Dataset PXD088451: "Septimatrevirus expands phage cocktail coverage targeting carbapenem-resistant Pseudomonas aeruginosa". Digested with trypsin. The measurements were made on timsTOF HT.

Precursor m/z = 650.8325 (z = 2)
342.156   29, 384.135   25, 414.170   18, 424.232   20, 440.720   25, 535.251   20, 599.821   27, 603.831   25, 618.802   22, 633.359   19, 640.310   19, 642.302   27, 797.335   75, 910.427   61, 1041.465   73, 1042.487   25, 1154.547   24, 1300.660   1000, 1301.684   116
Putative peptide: (-17.03)-QVGREDELMIK, probability 0.99
Modifications: cyclisation to pyroglutamate on the N-terminus
Elemental formula: C55H93N15O19S
Calculated monoisotopic mass: 1299.6493 Da
Mass error: +0.9 ppm
Bonds covered: 6 of 10
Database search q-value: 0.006
Protein: Phage protein (A0A6M4B7D8)
Protein positions: 68-78
Observed mass: 1299.650 Da
Explained peaks:
342.156   29 "?", 384.135   25 "?", 414.170   18 "?", 424.232   20 "b4", 440.720   25 "?", 535.251   20 "?", 599.821   27 "?", 603.831   25 "?", 618.802   22 "?", 633.359   19 "y5", 640.310   19 "?", 642.302   27 "?", 797.335   75 "b7", 910.427   61 "b8", 1041.465   73 "b9", 1042.487   25 "?", 1154.547   24 "b10", 1300.660   1000 "prec", 1301.684   116 "?"